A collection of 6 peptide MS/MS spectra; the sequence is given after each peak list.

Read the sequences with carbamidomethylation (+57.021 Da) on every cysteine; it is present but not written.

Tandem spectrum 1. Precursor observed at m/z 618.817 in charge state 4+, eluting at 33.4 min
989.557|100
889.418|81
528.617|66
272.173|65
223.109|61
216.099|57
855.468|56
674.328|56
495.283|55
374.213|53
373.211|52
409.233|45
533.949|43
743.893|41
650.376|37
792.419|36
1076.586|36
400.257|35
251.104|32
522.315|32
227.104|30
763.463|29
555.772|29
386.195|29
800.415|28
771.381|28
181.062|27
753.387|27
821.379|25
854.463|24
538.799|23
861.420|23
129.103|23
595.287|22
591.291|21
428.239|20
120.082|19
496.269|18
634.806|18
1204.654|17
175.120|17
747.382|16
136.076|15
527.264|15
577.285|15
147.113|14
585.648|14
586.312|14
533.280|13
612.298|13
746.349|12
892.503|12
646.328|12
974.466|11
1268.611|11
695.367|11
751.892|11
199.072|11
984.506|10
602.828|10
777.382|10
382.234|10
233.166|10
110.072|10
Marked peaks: 175.120 [y1], 272.173 [y2], 409.233 [y3], 522.315 [y4], 650.376 [y5], 763.463 [y6], 382.234 [y6^2+], 892.503 [y7], 989.557 [y8], 495.283 [y8^2+], 1076.586 [y9], 538.799 [y9^2+], 1204.654 [y11], 602.828 [y11^2+], 695.367 [y14^2+], 743.893 [y15^2+], 496.269 [y15^3+], 792.419 [y16^2+], 528.617 [y16^3+], 216.099 [b2], 889.418 [b8], 1268.611 [b13], 634.806 [b13^2+], 199.072 [b2-17], 861.420 [a8], 227.104 [EP internal], 674.328 [PYRGAE internal], 110.072 [immonium H], 136.076 [immonium Y]
Call: SQPYRGAEPPGGAGASPELQLHPR (confidence 99%)
Mods: none; From protein: Neuropeptide B (NPB, Q8NG41); Location: 56-79

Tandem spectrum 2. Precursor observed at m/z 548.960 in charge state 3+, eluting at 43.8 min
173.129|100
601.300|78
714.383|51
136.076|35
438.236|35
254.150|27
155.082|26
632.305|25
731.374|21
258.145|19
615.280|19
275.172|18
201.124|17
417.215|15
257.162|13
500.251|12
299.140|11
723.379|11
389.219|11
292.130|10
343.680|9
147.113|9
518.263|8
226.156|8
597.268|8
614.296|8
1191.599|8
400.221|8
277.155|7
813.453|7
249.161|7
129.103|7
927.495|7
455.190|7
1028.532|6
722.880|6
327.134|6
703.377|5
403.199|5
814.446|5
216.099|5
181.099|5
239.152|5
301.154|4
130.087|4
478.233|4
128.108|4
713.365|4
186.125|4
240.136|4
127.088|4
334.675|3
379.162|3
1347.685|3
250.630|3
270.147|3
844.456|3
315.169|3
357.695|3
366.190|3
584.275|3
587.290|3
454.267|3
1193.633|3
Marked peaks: 147.113 [y1], 275.172 [y2], 438.236 [y3], 601.300 [y4], 301.154 [y4^2+], 714.383 [y5], 357.695 [y5^2+], 813.453 [y6], 927.495 [y7], 1191.599 [y9], 722.880 [y12^2+], 201.124 [b2], 454.267 [b5], 129.103 [y1-18], 130.087 [y1-17], 257.162 [y2-18], 258.145 [y2-17], 584.275 [y4-17], 173.129 [a2], 127.088 [PG-28 internal], 155.082 [PG internal], 216.099 [TN internal], 249.161 [IY-28 internal], 254.150 [PGV internal], 277.155 [IY internal], 292.130 [YQ internal], 299.140 [YY-28 internal], 315.169 [TNV internal], 327.134 [YY internal], 379.162 [YTN internal], 417.215 [PGVY internal], 478.233 [VYTN internal], 518.263 [PGVYT internal], 632.305 [PGVYTN internal], 136.076 [immonium Y]
Call: SLPGVYTNVIYYQK (confidence 99%)
Mods: none; From protein: Serine protease 48 (PRSS48, Q7RTY5); Location: 247-260

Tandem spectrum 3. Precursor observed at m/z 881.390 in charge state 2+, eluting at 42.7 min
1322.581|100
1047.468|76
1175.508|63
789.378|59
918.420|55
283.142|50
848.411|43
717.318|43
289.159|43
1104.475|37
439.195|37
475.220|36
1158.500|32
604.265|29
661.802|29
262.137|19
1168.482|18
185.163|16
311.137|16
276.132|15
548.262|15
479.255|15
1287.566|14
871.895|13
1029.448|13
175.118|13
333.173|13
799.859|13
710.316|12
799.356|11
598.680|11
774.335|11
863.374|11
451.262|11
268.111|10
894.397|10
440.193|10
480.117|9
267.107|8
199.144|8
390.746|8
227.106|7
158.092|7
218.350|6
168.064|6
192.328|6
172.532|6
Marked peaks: 175.118 [y1], 289.159 [y2], 475.220 [y4], 604.265 [y5], 789.378 [y7], 918.420 [y8], 1047.468 [y9], 1175.508 [y10], 1322.581 [y11], 661.802 [y11^2+], 799.356 [y13^2+], 311.137 [b2], 439.195 [b3], 1029.448 [b8], 158.092 [y1-17], 1158.500 [y10-17], 717.318 [y12-17^2+], 283.142 [a2], 871.895 [p-18^2+], 276.132 [FQ internal], 799.859 [y13^2+ 13C]
Call: YFQFQEEGKEGENR selected as M+1 (confidence 85%); something else (confidence 15%)
Mods: none; From protein: Actin-related protein 2/3 complex subunit 2 (ARPC2, O15144); Location: 128-141

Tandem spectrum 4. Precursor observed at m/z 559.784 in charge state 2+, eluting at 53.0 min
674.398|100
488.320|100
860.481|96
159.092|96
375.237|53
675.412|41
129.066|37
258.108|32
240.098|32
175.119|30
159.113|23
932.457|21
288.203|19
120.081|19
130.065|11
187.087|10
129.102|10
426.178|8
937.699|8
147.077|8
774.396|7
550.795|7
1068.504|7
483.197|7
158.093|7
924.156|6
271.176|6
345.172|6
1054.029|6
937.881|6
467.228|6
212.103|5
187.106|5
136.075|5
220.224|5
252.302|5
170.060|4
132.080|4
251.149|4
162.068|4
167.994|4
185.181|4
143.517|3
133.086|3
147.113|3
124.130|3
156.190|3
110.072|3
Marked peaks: 175.119 [y1], 288.203 [y2], 375.237 [y3], 488.320 [y4], 674.398 [y5], 860.481 [y6], 258.108 [b2], 158.093 [y1-17], 271.176 [y2-17], 240.098 [b2-18], 426.178 [b3-18], 159.092 [immonium W]
Call: EQWWLSLR selected as M+1 (confidence 90%)
Mods: none; From protein: ATP-dependent 6-phosphofructokinase, liver type (PFKL, P17858); Location: 738-745

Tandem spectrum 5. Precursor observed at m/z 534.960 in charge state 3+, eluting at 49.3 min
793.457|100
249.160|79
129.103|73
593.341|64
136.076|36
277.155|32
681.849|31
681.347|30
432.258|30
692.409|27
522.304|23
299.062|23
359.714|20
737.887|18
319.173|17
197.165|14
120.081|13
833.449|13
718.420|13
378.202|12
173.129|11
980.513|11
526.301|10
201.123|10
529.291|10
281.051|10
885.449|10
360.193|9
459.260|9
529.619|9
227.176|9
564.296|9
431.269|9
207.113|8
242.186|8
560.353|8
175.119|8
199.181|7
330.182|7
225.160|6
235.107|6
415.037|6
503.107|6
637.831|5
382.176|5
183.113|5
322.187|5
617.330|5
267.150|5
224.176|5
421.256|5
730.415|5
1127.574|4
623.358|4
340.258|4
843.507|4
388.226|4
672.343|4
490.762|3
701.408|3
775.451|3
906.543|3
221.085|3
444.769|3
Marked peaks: 175.119 [y1], 319.173 [y3], 432.258 [y4], 560.353 [y5], 718.420 [y7], 359.714 [y7^2+], 833.449 [y8], 980.513 [y9], 490.762 [y9^2+], 564.296 [y10^2+], 637.831 [y11^2+], 681.347 [y12^2+], 737.887 [y13^2+], 242.186 [b2], 623.358 [b5], 885.449 [b7], 672.343 [y12-18^2+], 224.176 [b2-18], 225.160 [b2-17], 459.260 [b4-17], 382.176 [SFF internal], 120.081 [immonium F], 681.849 [y12^2+ 13C]
Call: KLSFFFDGTKLSGR (confidence 99%)
Mods: none; From protein: NFATC2-interacting protein (NFATC2IP, Q8NCF5); Location: 388-401

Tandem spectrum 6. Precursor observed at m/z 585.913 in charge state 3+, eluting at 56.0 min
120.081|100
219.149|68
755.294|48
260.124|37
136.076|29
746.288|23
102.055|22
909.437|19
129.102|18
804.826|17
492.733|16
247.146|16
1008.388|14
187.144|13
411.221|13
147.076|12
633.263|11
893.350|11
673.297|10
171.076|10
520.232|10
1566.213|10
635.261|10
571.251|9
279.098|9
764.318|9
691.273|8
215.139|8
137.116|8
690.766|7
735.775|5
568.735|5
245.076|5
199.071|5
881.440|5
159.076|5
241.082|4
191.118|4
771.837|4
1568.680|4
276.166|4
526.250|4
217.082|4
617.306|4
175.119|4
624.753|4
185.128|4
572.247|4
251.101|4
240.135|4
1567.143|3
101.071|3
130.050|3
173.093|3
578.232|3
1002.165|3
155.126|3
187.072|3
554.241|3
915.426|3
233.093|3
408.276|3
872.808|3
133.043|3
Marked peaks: 175.119 [y1], 276.166 [y2], 520.232 [y4], 635.261 [y5], 764.318 [y6], 893.350 [y7], 1008.388 [y8], 568.735 [y9^2+], 633.263 [y10^2+], 690.766 [y11^2+], 755.294 [y12^2+], 804.826 [y13^2+], 247.146 [b2], 746.288 [y6-18], 624.753 [y10-17^2+], 219.149 [a2], 217.082 [ED-28 internal], 245.076 [ED internal], 102.055 [immonium E], 120.081 [immonium F], 691.273 [y11^2+ 13C]
Call: FVEDEKDEEDN(deam)ETR (confidence 99%)
Mods: deamidation on N11; From protein: Leucine-rich repeat-containing protein 1 (LRRC1, Q9BTT6); Location: 460-473

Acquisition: Species sampled: Homo sapiens. The sample was digested using trypsin. These are HCD spectra.